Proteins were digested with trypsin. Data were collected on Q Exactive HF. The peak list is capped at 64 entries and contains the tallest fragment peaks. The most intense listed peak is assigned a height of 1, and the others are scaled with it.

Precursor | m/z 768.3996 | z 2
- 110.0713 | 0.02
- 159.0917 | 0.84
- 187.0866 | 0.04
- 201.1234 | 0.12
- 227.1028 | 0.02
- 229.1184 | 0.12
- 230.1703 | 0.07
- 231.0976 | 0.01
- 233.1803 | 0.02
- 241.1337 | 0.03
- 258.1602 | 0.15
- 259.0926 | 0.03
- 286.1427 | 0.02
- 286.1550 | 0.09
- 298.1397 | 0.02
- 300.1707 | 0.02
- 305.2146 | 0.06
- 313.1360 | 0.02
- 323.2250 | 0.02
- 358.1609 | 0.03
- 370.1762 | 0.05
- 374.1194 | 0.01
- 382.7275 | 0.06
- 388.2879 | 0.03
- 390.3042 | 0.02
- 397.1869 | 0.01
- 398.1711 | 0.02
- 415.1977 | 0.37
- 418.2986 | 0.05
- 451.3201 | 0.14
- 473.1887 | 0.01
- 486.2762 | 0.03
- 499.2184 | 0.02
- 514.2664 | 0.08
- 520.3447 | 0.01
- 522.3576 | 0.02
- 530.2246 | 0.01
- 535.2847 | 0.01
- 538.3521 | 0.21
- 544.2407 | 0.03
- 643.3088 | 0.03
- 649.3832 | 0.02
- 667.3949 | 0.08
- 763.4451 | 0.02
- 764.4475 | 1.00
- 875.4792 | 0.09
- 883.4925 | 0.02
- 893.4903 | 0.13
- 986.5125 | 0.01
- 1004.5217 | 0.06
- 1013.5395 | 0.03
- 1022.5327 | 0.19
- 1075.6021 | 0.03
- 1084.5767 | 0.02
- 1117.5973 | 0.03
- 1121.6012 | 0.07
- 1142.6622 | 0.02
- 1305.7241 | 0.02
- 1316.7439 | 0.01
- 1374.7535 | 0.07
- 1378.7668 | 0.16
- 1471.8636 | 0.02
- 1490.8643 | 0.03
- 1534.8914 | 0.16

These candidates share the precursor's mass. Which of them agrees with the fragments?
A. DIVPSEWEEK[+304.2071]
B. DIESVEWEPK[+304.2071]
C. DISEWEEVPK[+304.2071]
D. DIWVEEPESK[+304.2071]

D, sequence DIWVEEPESK[+304.2071]. b and y ions that find a matching peak: 2 for A, 3 for B, 2 for C and 11 for D.

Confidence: 99%
Labelled peaks: {"159.09": "imm(W)", "201.12": "a2", "227.10": "internal-EP", "229.12": "b2", "231.10": "internal-EE-CO", "258.16": "internal-WV-CO", "259.09": "internal-EE", "286.16": "internal-WV", "300.17": "internal-IW", "305.21": "intact tag", "358.16": "internal-VEE", "397.19": "b3-H2O", "415.20": "b3", "451.32": "y1", "514.27": "b4", "520.34": "y2-H2O", "538.35": "y2", "544.24": "internal-WVEE", "643.31": "b5", "649.38": "y3-H2O", "667.39": "y3", "764.45": "y4", "875.48": "y5-H2O", "893.49": "y5", "1004.52": "y6-H2O", "1022.53": "y6", "1121.60": "y7"}